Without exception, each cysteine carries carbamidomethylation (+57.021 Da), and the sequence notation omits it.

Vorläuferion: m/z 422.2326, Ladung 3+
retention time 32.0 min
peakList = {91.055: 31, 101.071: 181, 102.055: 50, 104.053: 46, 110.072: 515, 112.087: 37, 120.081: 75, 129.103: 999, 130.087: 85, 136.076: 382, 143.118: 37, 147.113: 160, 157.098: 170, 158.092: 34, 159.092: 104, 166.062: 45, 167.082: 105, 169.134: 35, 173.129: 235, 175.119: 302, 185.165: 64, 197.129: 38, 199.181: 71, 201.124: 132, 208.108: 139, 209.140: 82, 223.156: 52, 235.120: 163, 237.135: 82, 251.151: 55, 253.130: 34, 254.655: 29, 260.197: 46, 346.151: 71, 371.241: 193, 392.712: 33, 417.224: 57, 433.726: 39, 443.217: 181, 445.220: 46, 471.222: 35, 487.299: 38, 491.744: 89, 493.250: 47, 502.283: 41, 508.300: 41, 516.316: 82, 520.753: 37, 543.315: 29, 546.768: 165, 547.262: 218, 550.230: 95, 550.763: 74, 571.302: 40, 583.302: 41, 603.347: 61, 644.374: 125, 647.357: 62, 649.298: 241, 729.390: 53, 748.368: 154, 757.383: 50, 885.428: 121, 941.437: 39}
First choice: RPVSMWHPVR, 90%
Modifications: none; Formula: C57H89N19O12S; Calculated monoisotopic mass: 1263.6659 Da; Mass error: +8.0 ppm; Bonds covered: 4 of 9; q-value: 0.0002; Source protein: Synaptotagmin-12 (Syt12, Q920N7); Taxon: Mus musculus; Precursor neutral mass: 1263.676 Da
Assignments: imm M 104.053 | imm H 110.072 | imm R-NH3 112.087 | y1-NH3 158.092 | imm W 159.092 | y1 175.119 | b2-NH3 237.135 | y4 2+ 254.655 | y3 371.241 | y4 508.300 | b5 571.302 | a6 729.390 | b6 757.383

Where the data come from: The sample derives from Mus musculus. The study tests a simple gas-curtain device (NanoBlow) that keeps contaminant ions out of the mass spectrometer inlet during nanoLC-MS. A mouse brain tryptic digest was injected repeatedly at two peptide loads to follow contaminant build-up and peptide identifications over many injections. Recorded for this sample: material: brain tryptic digest; dose: 100 ng peptide injected. Enzyme: trypsin. Instrument = Q Exactive; fragmentation = HCD.